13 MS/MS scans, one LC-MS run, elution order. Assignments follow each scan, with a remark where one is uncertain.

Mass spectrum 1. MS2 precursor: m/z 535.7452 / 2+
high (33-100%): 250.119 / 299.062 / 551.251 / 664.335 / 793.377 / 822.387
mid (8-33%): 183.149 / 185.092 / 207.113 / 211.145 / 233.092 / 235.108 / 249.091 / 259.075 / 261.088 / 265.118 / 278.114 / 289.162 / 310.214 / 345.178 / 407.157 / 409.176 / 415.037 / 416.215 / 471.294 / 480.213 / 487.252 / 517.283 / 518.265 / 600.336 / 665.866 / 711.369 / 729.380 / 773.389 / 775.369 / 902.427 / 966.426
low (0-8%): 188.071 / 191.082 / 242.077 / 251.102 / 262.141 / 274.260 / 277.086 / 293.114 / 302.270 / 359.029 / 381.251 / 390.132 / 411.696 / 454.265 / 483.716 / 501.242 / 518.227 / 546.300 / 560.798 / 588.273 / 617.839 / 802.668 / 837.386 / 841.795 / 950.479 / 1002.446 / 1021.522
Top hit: NYEIAAM[Oxidation]DK
ID confidence: firm
Share of listed intensity explained: 50%
Protein: Large ribosomal subunit protein uL29 (rpmC, Q8KAI0)
Residues: 3-11
Interpreted peaks:
250.119	a2
261.088	b2-NH3
262.141	y2
278.114	b2
345.178	y3-CH4SO
390.132	b3-NH3
407.157	b3
409.176	y3
416.215	y4-CH4SO
480.213	y4
487.252	y5-CH4SO
551.251	y5
600.336	y6-CH4SO
664.335	y6
729.380	y7-CH4SO
775.369	y7-H2O
793.377	y7
Likely interfering peptide: M[Oxidation]EPIVAKPHSPDNR, 3+, precursor 536.27. Ions: b2 277.086, y2 289.162, y4 501.242, y5 588.273, y7 822.387, y8 950.479, y9 1021.522

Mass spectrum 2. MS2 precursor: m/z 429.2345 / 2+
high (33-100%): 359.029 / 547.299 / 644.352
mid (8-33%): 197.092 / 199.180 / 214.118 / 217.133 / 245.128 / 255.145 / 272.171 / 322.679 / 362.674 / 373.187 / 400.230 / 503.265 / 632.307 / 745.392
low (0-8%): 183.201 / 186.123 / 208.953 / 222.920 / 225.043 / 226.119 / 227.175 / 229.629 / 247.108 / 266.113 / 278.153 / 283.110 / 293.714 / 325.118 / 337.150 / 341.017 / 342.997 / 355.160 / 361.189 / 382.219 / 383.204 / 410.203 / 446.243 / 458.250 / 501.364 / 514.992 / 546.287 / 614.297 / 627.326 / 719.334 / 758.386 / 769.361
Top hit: VNPFQPR
ID confidence: firm
Share of listed intensity explained: 53%
Protein: Partitioning protein, ParB family (CT1851, Q8KBD7)
Residues: 46-52
Interpreted peaks:
186.123	a2
197.092	b2-NH3
214.118	b2
217.133	internal PF-CO
226.119	internal QP
245.128	internal PF
255.145	y2-NH3
272.171	y2
322.679	y5 2+
373.187	internal PFQ
382.219	y3-H2O
383.204	y3-NH3
400.230	y3
547.299	y4
627.326	y5-NH3
644.352	y5
Likely interfering peptide: ILEGPAMK, 2+, precursor 429.74. Ions: b2 227.175, y2 278.153, y4 446.243, y5 503.265, y6 632.307, y7 745.392

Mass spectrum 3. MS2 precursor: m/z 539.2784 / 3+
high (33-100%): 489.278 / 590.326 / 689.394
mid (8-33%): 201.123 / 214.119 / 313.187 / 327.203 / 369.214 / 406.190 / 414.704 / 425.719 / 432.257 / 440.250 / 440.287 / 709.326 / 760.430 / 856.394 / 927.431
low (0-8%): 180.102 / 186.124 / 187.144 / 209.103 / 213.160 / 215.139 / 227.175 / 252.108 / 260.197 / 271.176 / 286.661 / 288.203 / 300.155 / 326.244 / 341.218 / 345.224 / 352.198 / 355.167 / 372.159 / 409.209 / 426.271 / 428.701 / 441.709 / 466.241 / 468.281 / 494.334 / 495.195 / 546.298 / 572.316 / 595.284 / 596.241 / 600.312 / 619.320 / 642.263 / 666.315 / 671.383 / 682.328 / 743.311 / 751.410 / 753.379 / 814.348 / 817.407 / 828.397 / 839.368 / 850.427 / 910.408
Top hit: ITHNENFAVTGSGIR
ID confidence: firm
Share of listed intensity explained: 61%
Protein: DUF3298 domain-containing protein (CT1080, Q8KDH0)
Residues: 208-222
Interpreted peaks:
187.144	a2
201.123	internal VT
215.139	b2
252.108	internal HN
271.176	y2-NH3
286.661	y6-H2O 2+
288.203	y2
345.224	y3
352.198	b3
355.167	b6 2+
428.701	b7 2+
432.257	y4
466.241	b4
489.278	y5
495.195	internal HNEN
572.316	y6-H2O
590.326	y6
595.284	b5
671.383	y7-H2O
689.394	y7
709.326	b6
760.430	y8
828.397	a7
839.368	b7-NH3
856.394	b7
910.408	b8-NH3
927.431	b8

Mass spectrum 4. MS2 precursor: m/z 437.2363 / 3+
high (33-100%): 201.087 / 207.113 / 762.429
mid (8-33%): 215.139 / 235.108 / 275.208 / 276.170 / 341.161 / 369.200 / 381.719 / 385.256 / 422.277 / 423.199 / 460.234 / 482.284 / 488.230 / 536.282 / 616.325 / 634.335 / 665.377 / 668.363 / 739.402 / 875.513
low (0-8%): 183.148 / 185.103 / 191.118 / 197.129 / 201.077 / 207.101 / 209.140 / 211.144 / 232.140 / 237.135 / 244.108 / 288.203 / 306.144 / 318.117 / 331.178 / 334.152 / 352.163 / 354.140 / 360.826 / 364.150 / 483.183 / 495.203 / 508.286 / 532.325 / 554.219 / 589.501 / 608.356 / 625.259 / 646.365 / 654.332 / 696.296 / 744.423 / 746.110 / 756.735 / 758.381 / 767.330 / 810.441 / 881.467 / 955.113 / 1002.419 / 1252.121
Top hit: AYAELPGWFKK
ID confidence: firm
Share of listed intensity explained: 48%
Protein: Sodium:solute symporter family protein (CT1806, Q8KBI1)
Residues: 313-323
Interpreted peaks:
207.113	a2
235.108	b2
275.208	y2
306.144	b3
341.161	internal PGW
364.150	internal YAE
381.719	y6 2+
422.277	y3
488.230	internal PGWF
608.356	y4
616.325	internal PGWFK
665.377	y5
762.429	y6
875.513	y7
Likely interfering peptide: HVDALENFPLR, 3+, precursor 437.57. Ions: b2 237.135, y2 288.203, b3 352.163, y3 385.256, b4 423.199, y4 532.325, b5 536.282, y5 646.365

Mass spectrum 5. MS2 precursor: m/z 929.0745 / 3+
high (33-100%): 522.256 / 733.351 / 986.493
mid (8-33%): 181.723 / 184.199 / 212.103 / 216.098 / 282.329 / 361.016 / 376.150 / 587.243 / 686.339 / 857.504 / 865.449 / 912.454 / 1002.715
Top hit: TNMDEFAMGSSNENSAIGPVPNPYDK
ID confidence: tentative
Interpreted peaks:
212.103	internal PN
216.098	b2
376.150	internal PYD
522.256	y4
587.243	internal PNPYD
733.351	y6
986.493	y9

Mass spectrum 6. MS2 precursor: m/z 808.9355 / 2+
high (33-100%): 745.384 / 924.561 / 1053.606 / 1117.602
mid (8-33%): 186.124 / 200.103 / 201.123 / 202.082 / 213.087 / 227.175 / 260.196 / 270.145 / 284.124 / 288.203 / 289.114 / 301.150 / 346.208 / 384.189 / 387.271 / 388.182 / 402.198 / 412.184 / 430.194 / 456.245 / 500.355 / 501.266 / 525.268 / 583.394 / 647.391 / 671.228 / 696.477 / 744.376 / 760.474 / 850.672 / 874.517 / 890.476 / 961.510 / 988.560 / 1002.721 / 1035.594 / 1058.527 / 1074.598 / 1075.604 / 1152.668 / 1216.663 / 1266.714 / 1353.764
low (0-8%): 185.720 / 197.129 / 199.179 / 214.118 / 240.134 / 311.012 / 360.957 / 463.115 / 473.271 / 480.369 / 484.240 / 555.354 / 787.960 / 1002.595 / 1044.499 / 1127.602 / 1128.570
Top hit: ETAQLLAAQTMLGAAK
ID confidence: good
Share of listed intensity explained: 15%
Protein: Pyrroline-5-carboxylate reductase (proC, Q8KG91)
Residues: 196-211
Interpreted peaks:
201.123	y2-NH3
213.087	b2-H2O
284.124	b3-H2O
346.208	y4
412.184	b4-H2O
430.194	b4
525.268	b5-H2O
890.476	y9
961.510	y10
1074.598	y11
1075.604	y11 M+1
Likely interfering peptide: LSSNVENNLM[Oxidation]LVIR, 2+, precursor 809.44. Ions: y2 288.203, y3 387.271, b4 402.198, y4 500.355, b5 501.266, y5 647.391, y6 760.474, y7 874.517, y8 988.560, y9 1117.602

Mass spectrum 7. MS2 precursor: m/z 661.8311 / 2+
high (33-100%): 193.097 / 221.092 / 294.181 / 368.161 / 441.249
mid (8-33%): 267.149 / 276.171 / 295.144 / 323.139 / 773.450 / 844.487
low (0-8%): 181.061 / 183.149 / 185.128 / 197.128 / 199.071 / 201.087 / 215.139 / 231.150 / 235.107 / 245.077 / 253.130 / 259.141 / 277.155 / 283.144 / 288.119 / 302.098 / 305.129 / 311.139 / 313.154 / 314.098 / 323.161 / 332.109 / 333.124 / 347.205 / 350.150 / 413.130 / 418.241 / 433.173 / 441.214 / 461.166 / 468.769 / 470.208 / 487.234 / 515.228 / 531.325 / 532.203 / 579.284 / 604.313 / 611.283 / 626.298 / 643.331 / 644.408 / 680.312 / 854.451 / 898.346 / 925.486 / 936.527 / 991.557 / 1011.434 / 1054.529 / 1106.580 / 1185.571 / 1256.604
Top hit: ESDFAEIIAATR
ID confidence: good
Share of listed intensity explained: 11%
Protein: Alcohol dehydrogenase, iron-containing (CT0951, Q8KDU3)
Residues: 351-362
Interpreted peaks:
199.071	b2-H2O
259.141	y2-NH3
314.098	b3-H2O
332.109	b3
347.205	y3
418.241	y4
461.166	b4-H2O
531.325	y5
532.203	b5-H2O
644.408	y6
773.450	y7
844.487	y8
991.557	y9
1106.580	y10
Likely interfering peptide: IAEDEGIAMEAGHWDLVK, 3+, precursor 661.99. Ions: b2 185.128, y7 854.451, y8 925.486, y9 1054.529, y10 1185.571, y11 1256.604

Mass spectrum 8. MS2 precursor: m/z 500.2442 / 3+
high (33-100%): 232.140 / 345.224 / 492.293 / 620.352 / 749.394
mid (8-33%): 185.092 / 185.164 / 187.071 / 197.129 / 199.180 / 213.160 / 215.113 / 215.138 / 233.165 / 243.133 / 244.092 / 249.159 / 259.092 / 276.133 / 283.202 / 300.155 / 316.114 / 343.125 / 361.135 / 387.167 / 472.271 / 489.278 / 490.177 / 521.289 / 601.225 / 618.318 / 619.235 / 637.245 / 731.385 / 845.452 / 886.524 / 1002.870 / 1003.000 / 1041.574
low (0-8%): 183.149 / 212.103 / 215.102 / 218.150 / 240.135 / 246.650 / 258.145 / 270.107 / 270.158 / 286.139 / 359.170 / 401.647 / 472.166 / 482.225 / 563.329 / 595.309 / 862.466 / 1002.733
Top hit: SSGEEFIEGAFLGR
ID confidence: firm
Share of listed intensity explained: 62%
Protein: Archease domain-containing protein (CT0594, Q8KET8)
Residues: 106-119
Interpreted peaks:
187.071	internal GE
215.113	y2-NH3
215.138	internal IE-CO
232.140	y2
243.133	internal IE
246.650	y4 2+
259.092	internal EE
276.133	internal GAF
300.155	internal IEG
316.114	internal GEE
343.125	b4-H2O
345.224	y3
361.135	b4
472.166	b5-H2O
490.177	b5
492.293	y4
563.329	y5
619.235	b6-H2O
620.352	y6
637.245	b6
731.385	y7-H2O
749.394	y7
845.452	y8-NH3

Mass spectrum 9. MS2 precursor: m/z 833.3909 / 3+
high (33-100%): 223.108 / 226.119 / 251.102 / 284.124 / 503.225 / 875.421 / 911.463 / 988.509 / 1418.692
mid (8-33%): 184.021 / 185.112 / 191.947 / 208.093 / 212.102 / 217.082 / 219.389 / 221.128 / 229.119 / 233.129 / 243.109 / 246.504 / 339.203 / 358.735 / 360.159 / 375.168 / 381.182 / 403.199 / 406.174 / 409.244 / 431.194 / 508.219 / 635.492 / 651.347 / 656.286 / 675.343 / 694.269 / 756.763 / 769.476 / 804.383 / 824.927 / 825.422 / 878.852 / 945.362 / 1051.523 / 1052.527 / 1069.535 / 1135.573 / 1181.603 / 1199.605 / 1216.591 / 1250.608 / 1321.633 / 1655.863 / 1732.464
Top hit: SYAGFTDSDPQIFGTPYNQYVK
ID confidence: good
Share of listed intensity explained: 37%
Protein: POTRA domain-containing protein (CT1669, Q8KBW3)
Residues: 545-566
Interpreted peaks:
223.108	a2
251.102	b2
339.203	internal PQI
375.168	internal PYN
403.199	internal FGTP
406.174	internal YNQ
409.244	y3
503.225	internal PYNQ
508.219	b5-H2O
651.347	y5
804.383	y21 3+
911.463	y7
1051.523	y9-H2O
1069.535	y9
1216.591	y10

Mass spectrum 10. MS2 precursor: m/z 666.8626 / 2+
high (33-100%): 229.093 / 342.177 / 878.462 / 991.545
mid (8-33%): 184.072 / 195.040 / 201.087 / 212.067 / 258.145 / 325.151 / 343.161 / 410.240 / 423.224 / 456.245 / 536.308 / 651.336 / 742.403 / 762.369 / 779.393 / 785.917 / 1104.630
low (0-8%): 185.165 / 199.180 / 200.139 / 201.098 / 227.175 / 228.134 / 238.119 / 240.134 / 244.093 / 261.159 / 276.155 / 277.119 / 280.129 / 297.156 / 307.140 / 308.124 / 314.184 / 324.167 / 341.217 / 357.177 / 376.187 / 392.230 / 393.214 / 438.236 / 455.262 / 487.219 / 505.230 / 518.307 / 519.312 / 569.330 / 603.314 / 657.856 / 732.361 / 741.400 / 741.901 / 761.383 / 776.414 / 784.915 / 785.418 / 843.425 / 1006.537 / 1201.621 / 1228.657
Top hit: NNLIVQDLFEK
ID confidence: firm
Share of listed intensity explained: 78%
Protein: Phosphoenolpyruvate-protein phosphotransferase (ptsI, Q8KFW6)
Residues: 493-503
Interpreted peaks:
199.180	internal LI-CO
200.139	internal NL-CO
201.098	a2
212.067	b2-NH3
227.175	internal LI
228.134	internal NL
229.093	b2
244.093	internal QD
258.145	y2-H2O
261.159	internal LF
276.155	y2
277.119	internal FE
314.184	a3
324.167	b3-H2O
325.151	b3-NH3
341.217	internal NLI
342.177	b3
343.161	internal VQD
357.177	internal QDL
376.187	internal DLF
423.224	y3
438.236	b4-NH3
455.262	b4
456.245	internal IVQD
505.230	internal DLFE
536.308	y4
651.336	y5
657.856	precursor-H2O 2+
761.383	y6-H2O
762.369	y6-NH3
779.393	y6
878.462	y7
991.545	y8
1104.630	y9

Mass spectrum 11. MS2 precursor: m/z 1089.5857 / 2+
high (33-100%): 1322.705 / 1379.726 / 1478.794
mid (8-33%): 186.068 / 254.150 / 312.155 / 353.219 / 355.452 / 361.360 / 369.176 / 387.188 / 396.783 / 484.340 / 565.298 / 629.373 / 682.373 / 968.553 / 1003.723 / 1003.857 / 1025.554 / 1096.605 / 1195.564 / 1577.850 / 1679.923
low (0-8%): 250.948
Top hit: ESIGLTVVGPEQPLEAGIVNR
ID confidence: good
Share of listed intensity explained: 74%
Protein: Phosphoribosylamine--glycine ligase (purD, Q8KBV8)
Residues: 64-84
Interpreted peaks:
254.150	internal VGP
312.155	b3-H2O
353.219	internal VVGP
369.176	b4-H2O
387.188	b4
565.298	internal PEQPL
629.373	y6
682.373	b7-H2O
968.553	y9
1096.605	y10
1322.705	y12
1379.726	y13
1478.794	y14
1577.850	y15

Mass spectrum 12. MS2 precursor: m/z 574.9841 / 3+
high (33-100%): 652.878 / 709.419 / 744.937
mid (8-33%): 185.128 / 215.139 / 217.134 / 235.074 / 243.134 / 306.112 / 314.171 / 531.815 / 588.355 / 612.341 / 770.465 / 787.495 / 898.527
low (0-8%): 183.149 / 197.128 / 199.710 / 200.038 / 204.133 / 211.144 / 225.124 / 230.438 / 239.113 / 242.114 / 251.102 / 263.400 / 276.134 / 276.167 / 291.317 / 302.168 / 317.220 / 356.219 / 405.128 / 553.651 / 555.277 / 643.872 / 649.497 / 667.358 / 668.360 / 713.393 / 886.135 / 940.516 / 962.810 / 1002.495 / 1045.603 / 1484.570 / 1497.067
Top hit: SM[Oxidation]AIELFQPFVIRR
ID confidence: good
Share of listed intensity explained: 70%
Protein: DNA-directed RNA polymerase subunit beta' (rpoC, Q8KG14)
Residues: 410-423
Interpreted peaks:
185.128	internal AI
215.139	internal IE-CO
225.124	internal IE-H2O
235.074	b2
242.114	b3-CH4SO
243.134	internal IE
276.134	internal FQ
306.112	b3
314.171	internal AIE
356.219	internal IEL
531.815	y8 2+
553.651	precursor-CH4SO 3+
588.355	y9 2+
643.872	y10-H2O 2+
652.878	y10 2+
709.419	y11 2+
744.937	y12 2+
770.465	y6-NH3
787.495	y6
898.527	y7-NH3
1045.603	y8-NH3

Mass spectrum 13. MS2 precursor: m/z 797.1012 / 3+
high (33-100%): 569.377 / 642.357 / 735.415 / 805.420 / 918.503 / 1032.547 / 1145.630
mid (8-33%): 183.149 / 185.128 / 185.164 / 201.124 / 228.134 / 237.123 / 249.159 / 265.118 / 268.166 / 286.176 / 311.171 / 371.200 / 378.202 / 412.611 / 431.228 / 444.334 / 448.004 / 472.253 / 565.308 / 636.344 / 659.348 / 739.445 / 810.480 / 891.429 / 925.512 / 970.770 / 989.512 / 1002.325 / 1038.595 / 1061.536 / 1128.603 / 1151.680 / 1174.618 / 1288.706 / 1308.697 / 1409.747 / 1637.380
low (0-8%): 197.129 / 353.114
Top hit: GITNLHVPNDIIIDASM[Oxidation]PVVVR
ID confidence: good
Share of listed intensity explained: 27%
Protein: Isocitrate dehydrogenase [NADP] (icd, Q8KFH5)
Residues: 338-359
Interpreted peaks:
569.377	y5
636.344	b6
735.415	b7
739.445	y7-CH4SO
810.480	y8-CH4SO
925.512	y9-CH4SO
989.512	y9
1038.595	y10-CH4SO
1061.536	b10
1151.680	y11-CH4SO
1174.618	b11

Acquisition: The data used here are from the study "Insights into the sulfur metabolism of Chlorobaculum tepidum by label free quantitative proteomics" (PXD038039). Organism of origin: Chlorobaculum tepidum TLS. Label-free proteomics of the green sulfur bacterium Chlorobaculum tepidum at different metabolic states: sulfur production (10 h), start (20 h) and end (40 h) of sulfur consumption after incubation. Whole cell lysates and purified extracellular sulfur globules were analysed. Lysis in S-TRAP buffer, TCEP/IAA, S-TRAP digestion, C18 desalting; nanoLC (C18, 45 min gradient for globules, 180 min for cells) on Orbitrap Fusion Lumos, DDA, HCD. The sample: material: whole cell lysate; time: 40 hours post incubation. The protease here was trypsin. The spectra were recorded with HCD fragmentation.